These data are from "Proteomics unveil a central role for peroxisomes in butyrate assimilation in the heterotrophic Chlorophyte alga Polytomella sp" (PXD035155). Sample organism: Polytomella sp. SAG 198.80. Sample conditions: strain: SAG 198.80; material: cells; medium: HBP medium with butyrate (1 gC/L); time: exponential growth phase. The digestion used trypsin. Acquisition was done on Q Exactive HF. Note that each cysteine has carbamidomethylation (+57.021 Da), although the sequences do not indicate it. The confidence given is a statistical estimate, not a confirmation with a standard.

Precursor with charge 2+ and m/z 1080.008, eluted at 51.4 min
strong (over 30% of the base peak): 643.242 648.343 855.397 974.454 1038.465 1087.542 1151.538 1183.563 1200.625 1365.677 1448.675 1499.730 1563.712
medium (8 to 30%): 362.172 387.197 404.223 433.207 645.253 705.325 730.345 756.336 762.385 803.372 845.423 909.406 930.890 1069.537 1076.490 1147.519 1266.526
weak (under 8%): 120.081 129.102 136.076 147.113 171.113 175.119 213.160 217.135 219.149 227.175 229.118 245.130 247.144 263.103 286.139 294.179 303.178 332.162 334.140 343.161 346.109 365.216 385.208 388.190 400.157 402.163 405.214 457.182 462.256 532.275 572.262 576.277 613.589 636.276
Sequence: VFDAVDM(ox)TLLEM(ox)NPFTQR, probability 99%
Theoretical neutral mass: 2158.0075 Da
Explained intensity: 37%
Cleavages seen: 12 of 17
Precursor neutral mass: 2158.001 Da
Stretches of unproven order: V1-F2, D6-M7, T8-L9, E11-M12, P14-F15
Annotation: y9 = 1151.538; y11 = 1365.677; y5 = 648.343; y8 = 1038.465; y14-NH3++ = 855.397; b3 = 362.172; y7-CH4SO = 845.423; y6 = 762.385; b4 = 433.207; y3 = 404.223; y3-NH3 = 387.197; y9++ = 576.277; a4 = 405.214; b5 = 532.275; int. FDA = 334.140; y1 = 175.119; y2 = 303.178; int. DAV = 286.139; b2 = 247.144; imm F = 120.081; a2 = 219.149